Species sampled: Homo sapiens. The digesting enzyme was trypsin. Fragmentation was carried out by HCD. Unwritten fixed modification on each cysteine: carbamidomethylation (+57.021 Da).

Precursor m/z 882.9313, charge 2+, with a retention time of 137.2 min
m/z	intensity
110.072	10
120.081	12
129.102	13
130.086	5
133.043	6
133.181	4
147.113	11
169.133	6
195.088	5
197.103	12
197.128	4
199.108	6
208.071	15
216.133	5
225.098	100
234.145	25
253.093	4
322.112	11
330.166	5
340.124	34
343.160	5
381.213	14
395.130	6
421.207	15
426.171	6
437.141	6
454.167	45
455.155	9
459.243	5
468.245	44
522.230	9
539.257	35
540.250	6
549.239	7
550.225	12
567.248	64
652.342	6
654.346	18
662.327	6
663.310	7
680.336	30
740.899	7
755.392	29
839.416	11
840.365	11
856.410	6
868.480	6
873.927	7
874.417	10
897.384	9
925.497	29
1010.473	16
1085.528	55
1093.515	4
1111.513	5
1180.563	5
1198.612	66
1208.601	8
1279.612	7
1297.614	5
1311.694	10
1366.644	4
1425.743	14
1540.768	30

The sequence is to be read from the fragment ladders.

Precursor at m/z 882.9313 and 2+, hence neutral mass 1763.848 Da.

y series, read from the C-terminus, starting from water plus a proton (19.018):
y1 147.113: +128.095 = K
y2 234.145: +87.032 = S
y3 381.213: +147.068 = F
y4 468.245: +87.032 = S
y6 654.346: +186.101 = a gap that may be S + V (this step gives no order)
y7 755.392: +101.046 = T
y8 868.480: +113.088 = L/I
y9 925.497: +57.017 = G
y10 1085.528: +160.031 = C(+57.02)
y11 1198.612: +113.084 = L/I
y12 1311.694: +113.082 = L/I
y13 1425.743: +114.049 = N
y14 1540.768: +115.025 = D
MH+ minus the last y ion: 224.09 = a gap that may be H + S (this step gives no order)

Beginning at a proton (1.007), read the b ions from the N-terminus:
b2 225.098: +224.091 = a gap that may be H + S (this step gives no order)
b3 340.124: +115.026 = D
b4 454.167: +114.043 = N
b5 567.248: +113.081 = L/I
b6 680.336: +113.088 = L/I
b7 840.365: +160.029 = C(+57.02)
b8 897.384: +57.019 = G
b9 1010.473: +113.089 = L/I
b10 1111.513: +101.040 = T
b12 1297.614: +186.101 = a gap that may be S + V (this step gives no order)

Partial sequence: <gap 224.091>DNLLCGLT<gap 186.101>SFSK. Read L as L or I.

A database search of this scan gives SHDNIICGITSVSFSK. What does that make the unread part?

SH weighs 224.091, for the gap of 224.091.
SV weighs 186.100, for the gap of 186.101.
Peptide mass: 1763.851 Da (calculated).

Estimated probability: 0.99
Marked peaks:
  110.072 imm(H)
  120.081 imm(F)
  129.102 y1-H2O
  130.086 y1-NH3
  133.043 imm(C(cam))
  147.113 y1
  197.103 a2
  216.133 y2-H2O
  225.098 b2
  234.145 y2
  253.093 HD internal
  322.112 b3-H2O
  340.124 b3
  343.160 DNI internal
  381.213 y3
  421.207 SVSF internal
  426.171 a4
  437.141 b4-NH3
  454.167 b4
  468.245 y4
  539.257 a5
  549.239 b5-H2O
  550.225 b5-NH3
  567.248 b5
  652.342 a6
  654.346 y6
  662.327 b6-H2O
  663.310 b6-NH3
  680.336 b6
  755.392 y7
  839.416 y15²⁺
  840.365 b7
  868.480 y8
  873.927 precursor-H2O²⁺
  874.417 precursor-NH3²⁺
  897.384 b8
  925.497 y9
  1010.473 b9
  1085.528 y10
  1093.515 b10-H2O
  1111.513 b10
  1198.612 y11
  1279.612 b12-H2O
  1297.614 b12
  1311.694 y12
  1366.644 b13-H2O
  1425.743 y13
  1540.768 y14